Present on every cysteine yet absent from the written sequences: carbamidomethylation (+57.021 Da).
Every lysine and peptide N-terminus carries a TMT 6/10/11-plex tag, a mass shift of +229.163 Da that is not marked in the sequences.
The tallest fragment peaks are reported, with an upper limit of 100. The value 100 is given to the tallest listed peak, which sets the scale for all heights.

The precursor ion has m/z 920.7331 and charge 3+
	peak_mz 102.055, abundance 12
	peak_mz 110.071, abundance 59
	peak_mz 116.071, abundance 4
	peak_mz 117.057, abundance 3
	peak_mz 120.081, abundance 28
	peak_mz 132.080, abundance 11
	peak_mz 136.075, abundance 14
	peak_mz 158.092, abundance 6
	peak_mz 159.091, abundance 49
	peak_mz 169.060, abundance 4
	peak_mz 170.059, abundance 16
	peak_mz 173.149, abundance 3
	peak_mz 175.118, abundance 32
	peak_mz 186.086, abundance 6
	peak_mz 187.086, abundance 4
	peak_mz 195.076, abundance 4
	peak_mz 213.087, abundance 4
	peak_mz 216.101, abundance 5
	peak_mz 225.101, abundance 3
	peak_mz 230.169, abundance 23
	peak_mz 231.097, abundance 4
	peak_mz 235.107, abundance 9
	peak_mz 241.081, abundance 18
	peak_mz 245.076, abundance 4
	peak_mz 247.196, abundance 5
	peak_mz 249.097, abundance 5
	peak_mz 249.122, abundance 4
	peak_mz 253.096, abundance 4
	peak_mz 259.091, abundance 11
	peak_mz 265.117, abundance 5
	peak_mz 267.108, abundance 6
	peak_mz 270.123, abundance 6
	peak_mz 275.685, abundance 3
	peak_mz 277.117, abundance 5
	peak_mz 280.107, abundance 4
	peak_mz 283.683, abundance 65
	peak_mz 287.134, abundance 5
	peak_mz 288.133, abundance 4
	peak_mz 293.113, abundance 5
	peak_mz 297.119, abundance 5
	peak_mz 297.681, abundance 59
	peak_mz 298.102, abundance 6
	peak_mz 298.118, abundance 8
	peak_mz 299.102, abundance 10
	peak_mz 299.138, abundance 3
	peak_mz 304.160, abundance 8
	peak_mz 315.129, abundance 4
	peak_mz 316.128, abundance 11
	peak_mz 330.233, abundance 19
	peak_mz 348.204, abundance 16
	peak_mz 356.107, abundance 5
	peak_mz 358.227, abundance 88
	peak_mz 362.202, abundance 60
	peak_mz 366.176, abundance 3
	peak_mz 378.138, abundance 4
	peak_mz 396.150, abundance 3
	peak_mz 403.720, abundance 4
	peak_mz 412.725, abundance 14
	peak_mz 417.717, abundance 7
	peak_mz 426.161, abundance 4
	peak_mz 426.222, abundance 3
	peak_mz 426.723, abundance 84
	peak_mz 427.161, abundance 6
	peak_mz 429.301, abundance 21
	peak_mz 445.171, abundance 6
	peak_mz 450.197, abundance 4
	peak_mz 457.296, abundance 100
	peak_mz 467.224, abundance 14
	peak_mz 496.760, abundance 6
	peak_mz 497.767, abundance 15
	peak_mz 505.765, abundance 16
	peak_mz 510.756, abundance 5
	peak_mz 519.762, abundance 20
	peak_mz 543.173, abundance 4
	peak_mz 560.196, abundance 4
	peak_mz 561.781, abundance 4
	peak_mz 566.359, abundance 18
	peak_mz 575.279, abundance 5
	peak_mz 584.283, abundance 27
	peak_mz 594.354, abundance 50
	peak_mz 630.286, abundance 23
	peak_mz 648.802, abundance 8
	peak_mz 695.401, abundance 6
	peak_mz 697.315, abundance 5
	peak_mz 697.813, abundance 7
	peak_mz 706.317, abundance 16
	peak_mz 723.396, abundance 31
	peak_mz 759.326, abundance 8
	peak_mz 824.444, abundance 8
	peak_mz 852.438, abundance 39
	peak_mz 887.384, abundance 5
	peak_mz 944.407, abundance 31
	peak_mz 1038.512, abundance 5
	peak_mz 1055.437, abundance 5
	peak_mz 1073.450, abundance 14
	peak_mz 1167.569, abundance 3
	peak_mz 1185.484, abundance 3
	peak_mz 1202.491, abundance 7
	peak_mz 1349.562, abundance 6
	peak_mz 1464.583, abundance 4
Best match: QVHEEWEEDFEEGQEYYER [confident]
Modifications: only the fixed ones
Share of listed intensity explained: 81%
Taxon: Mus musculus
Residues whose order the peaks leave open: none
Fragment ions: 457.296 -> b2, 358.227 -> b1, 426.723 -> b5++, 362.202 -> b4++, 110.071 -> immonium H, 297.681 -> b3++, 594.354 -> b3, 159.091 -> immonium W, 852.438 -> b5, 175.118 -> y1, 944.407 -> y7, 723.396 -> b4, 120.081 -> immonium F, 584.283 -> b7++, 230.169 -> cleaved tag, 630.286 -> y4, 429.301 -> a2, 519.762 -> b6++, 330.233 -> a1, 241.081 -> internal EE-H2O, 566.359 -> a3, 706.317 -> b9++, 1073.450 -> y8, 467.224 -> y3, 136.075 -> immonium Y, 102.055 -> immonium E, 316.128 -> internal EW, 259.091 -> internal EE, 304.160 -> y2, 298.118 -> internal EW-H2O, 824.444 -> a5, 759.326 -> y5, 648.802 -> b8++, 417.717 -> b5-H2O++, 1202.491 -> y9, 697.813 -> b9-H2O++ 13C, 427.161 -> internal EEW-H2O, 695.401 -> a4, 267.108 -> internal HE, 186.086 -> internal GQ, 158.092 -> y1-NH3, 1349.562 -> y10, 445.171 -> internal EEW, 293.113 -> internal EY, 697.315 -> b9-H2O++, 575.279 -> b7-H2O++, 297.119 -> internal EGQ-H2O, 1038.512 -> b6, 277.117 -> internal FE, 265.117 -> internal EY-CO, 287.134 -> y2-NH3, 1055.437 -> y8-H2O, 887.384 -> y6, 249.097 -> internal HE-H2O, 510.756 -> b6-H2O++, 315.129 -> internal EGQ, 288.133 -> internal EW-CO, 245.076 -> internal ED, 450.197 -> y3-NH3, 378.138 -> internal HEE-H2O, 249.122 -> internal FE-CO, 560.196 -> internal WEED, 231.097 -> internal EE-CO, 1464.583 -> y11, 396.150 -> internal HEE, 1167.569 -> b7, 366.176 -> internal VHE

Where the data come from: Organism(s): Mus musculus. Protease: trypsin. Spectra were recorded on Q Exactive using HCD fragmentation.